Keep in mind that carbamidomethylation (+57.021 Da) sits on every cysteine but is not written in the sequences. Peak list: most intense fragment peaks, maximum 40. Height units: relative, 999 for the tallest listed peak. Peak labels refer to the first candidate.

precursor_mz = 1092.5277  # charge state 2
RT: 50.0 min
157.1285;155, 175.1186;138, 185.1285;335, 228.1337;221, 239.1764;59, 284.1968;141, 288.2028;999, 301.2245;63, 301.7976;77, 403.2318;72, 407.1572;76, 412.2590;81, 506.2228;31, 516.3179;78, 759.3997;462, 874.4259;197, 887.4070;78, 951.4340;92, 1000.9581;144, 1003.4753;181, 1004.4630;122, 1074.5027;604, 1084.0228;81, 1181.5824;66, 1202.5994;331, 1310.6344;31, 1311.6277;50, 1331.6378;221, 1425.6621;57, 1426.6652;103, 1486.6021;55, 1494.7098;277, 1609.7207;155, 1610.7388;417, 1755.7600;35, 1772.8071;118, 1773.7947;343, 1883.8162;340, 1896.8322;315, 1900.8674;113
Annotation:
175.12	y1 +R
288.20	y2 +L
403.23	y3 +D
516.32	y4 +I
759.40	y6 +NE
874.43	y7 +D
1003.48	y8 +E
1074.50	y9 +A
1202.60	y10 +K
1331.64	y11 +E
1494.71	y12 +Y
1609.72	y13 +D
1772.81	y14 +Y
1900.87	y15 +Q
185.13	b2 +AL
284.20	b3 +V
412.26	b4 +Q
1181.58	b10
1310.63	b11 +E
1425.66	b12 +D
1896.83	b16
1755.76	y14-17
1883.82	y15-17
1084.02	p-17^2
228.13	VQ internal
407.16	QYD internal
506.22	VQYD internal
Sequences that fit: {"ALVQYDYEKAEDNEIDLR": "confident, 99%"}
PTMs: none | Monoisotopic mass: 2183.0382 Da | Protein's organism: Sordaria macrospora | Measured neutral mass: 2183.041 Da

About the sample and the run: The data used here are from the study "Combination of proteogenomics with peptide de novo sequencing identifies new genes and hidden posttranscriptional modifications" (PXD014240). Sample from Sordaria macrospora. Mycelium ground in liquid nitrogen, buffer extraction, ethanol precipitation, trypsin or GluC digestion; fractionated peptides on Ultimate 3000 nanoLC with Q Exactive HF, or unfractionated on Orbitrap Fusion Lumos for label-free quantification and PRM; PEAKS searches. Enzyme: trypsin.